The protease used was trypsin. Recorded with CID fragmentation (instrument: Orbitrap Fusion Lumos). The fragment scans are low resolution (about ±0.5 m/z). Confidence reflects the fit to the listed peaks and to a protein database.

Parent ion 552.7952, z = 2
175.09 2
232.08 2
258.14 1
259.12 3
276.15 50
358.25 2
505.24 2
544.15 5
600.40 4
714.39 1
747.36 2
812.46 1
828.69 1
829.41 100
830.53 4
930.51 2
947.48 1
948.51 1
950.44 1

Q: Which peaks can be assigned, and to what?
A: 175.09 (y1 +R) | 276.15 (y2 +T) | 505.24 (y4 +ND) | 358.25 (b1 +[+229.1629]-Q) | 600.40 (b3 +LE) | 714.39 (b4 +N) | 829.41 (b5 +D) | 930.51 (b6 +T) | 259.12 (y2-NH3) | 830.53 (b5 isotope)

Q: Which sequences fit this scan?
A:
  [+229.1629]-QLENDTR	99%